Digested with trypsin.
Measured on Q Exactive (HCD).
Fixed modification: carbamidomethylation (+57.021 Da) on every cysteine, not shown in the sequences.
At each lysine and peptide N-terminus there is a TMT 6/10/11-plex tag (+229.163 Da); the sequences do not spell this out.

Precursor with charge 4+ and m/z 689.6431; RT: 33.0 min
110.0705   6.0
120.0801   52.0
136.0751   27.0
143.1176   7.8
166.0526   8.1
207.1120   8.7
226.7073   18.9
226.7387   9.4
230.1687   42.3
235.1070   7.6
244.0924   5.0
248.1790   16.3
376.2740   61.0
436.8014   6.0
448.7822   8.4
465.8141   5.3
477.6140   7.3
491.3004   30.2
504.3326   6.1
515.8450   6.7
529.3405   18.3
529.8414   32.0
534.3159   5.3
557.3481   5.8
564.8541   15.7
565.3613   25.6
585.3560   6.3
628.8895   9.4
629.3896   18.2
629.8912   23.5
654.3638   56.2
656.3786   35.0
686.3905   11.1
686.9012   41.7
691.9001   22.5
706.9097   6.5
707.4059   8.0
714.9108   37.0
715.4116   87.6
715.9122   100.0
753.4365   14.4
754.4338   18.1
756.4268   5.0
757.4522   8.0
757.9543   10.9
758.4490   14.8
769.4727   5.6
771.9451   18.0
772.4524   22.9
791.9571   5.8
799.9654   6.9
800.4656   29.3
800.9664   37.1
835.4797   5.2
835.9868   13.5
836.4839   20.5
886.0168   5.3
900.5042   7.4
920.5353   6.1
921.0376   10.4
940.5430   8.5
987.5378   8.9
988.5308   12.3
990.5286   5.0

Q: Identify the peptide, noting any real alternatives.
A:
#1 KVSVGQAQDGIGAVSFVYDK - 99%

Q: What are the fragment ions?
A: 376.2740 [y1] | 491.3004 [y2] | 654.3638 [y3] | 753.4365 [y4] | 900.5042 [y5] | 987.5378 [y6] | 436.8014 [b4^2] | 529.3405 [b6^2] | 564.8541 [b7^2] | 628.8895 [b8^2] | 714.9108 [b10^2] | 799.9654 [b12^2] | 835.4797 [b13^2] | 120.0801 [imm. F] | 136.0751 [imm. Y] | 230.1687 [tag ion]

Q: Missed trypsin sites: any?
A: Cleavage did not occur after K1; the total is 1.